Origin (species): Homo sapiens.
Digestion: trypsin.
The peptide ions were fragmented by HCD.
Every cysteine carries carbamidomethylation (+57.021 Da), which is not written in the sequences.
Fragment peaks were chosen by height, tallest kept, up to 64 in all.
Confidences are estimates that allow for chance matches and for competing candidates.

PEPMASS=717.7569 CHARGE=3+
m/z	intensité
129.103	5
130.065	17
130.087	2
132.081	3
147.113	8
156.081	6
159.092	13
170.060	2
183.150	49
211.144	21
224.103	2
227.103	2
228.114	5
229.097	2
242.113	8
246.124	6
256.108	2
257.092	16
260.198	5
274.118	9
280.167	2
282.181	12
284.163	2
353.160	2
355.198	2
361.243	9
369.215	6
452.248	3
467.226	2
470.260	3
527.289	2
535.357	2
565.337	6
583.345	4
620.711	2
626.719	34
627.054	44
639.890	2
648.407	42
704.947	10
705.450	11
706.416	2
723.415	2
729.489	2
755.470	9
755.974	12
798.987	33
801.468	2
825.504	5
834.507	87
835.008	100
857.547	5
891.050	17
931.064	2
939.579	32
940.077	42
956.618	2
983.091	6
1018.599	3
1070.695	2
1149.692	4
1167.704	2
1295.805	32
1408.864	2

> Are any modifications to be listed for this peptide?
No, there is none to report.

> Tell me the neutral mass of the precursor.
Neutral mass = 3 × (m/z − 1.00728) = 2150.249 Da.

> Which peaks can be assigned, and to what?
147.113 is y1 | 260.198 is y2 | 361.243 is y3 | 729.489 is y6 | 857.547 is y7 | 956.618 is y8 | 535.357 is y9 2+ | 1295.805 is y11 | 648.407 is y11 2+ | 1408.864 is y12 | 704.947 is y12 2+ | 755.470 is y13 2+ | 798.987 is y14 2+ | 834.507 is y15 2+ | 891.050 is y16 2+ | 939.579 is y17 2+ | 626.719 is y17 3+ | 983.091 is y18 2+ | 274.118 is b2 | 129.103 is y1-H2O | 130.087 is y1-NH3 | 639.890 is y11-NH3 2+ | 825.504 is y15-H2O 2+ | 931.064 is y17-NH3 2+ | 256.108 is b2-H2O | 353.160 is b3-H2O | 246.124 is a2 | 183.150 is int(PI-CO) | 211.144 is int(PI) | 227.103 is int(PE) | 282.181 is int(PIA) | 369.215 is int(SPIA) | 470.260 is int(ELVQ) | 583.345 is int(PIASTL) | 723.415 is int(PELVQR) | 159.092 is immonium W | 627.054 is y17 3+ isotope | 705.450 is y12 2+ isotope | 755.974 is y13 2+ isotope | 835.008 is y15 2+ isotope | 940.077 is y17 2+ isotope

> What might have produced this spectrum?
WSPIASTLPELVQRLVTIK (secure)